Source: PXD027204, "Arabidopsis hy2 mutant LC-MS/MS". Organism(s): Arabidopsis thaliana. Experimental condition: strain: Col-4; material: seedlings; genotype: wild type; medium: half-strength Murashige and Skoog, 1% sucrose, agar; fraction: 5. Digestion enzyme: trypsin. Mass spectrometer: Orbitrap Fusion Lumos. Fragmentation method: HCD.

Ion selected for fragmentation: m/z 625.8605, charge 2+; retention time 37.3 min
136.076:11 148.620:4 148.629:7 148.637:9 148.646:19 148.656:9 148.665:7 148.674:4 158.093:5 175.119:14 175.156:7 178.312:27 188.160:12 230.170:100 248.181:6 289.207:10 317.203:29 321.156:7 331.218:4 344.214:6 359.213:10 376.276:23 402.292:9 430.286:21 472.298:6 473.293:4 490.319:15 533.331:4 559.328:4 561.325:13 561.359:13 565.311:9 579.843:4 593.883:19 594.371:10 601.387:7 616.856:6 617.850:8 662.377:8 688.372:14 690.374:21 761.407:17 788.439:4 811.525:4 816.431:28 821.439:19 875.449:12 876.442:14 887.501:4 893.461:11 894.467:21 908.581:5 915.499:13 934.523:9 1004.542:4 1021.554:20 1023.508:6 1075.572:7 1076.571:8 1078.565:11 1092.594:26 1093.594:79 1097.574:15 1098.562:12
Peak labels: [(376.276, "y1 +K[TMT6plex]"), (490.319, "y2 +N"), (561.359, "y3 +A"), (821.439, "y5 +ME"), (934.523, "y6 +L"), (317.203, "b1 +[TMT6plex]-S"), (430.286, "b2 +L"), (561.325, "b3 +M"), (690.374, "b4 +E"), (761.407, "b5 +A"), (875.449, "b6 +N"), (473.293, "y2-NH3"), (289.207, "a1"), (402.292, "a2"), (533.331, "a3"), (662.377, "a4"), (616.856, "precursor-H2O++"), (230.170, "cleaved tag")]
Candidate: [TMT6plex]-SLMEANK[TMT6plex]
Reliability: 90%
Alternative assignments: n/a
PTMs: a TMT 6/10/11-plex tag on the N-terminus and a TMT 6/10/11-plex tag on K7; Formula: C48[13C]8H97N11[15N]2O16S; Calculated mass: 1249.7106 Da; Matched intensity: 38%; Cleavages seen: 6 of 6; Order not fixed by the main ion series: none